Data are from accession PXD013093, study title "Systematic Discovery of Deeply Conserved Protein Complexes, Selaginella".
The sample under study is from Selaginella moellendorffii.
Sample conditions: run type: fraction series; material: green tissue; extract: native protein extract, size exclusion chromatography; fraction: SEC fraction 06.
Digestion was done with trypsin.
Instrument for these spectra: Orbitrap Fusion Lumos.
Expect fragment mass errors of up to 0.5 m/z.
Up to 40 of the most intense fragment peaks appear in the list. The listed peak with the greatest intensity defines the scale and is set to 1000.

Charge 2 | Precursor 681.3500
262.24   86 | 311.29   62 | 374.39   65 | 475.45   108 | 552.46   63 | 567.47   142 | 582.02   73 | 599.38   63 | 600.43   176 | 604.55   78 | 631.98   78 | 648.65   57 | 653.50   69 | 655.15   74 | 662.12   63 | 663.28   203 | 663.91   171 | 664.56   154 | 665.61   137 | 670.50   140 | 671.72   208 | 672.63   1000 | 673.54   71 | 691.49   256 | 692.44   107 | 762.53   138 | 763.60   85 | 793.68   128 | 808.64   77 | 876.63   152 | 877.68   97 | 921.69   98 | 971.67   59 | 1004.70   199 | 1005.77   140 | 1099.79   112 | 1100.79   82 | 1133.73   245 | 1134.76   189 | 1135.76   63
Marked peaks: 374.39 y3; 793.68 y6; 921.69 y7; 582.02 y9++; 648.65 y5-NH3; 311.29 b3-NH3; 552.46 b5-NH3; 808.64 b7-NH3; 971.67 b8-NH3; 672.63 precursor-H2O++
Sequences that fit:
1. QAQLQQQYAQR 99%
Modified residues: none | Molecular formula: C57H92N20O19 | Error: +0.5 ppm | Matched intensity: 30% | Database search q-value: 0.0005 | Stretches of unproven order: Q1-A2, Q3-L4, Q6-Y8, A9-R11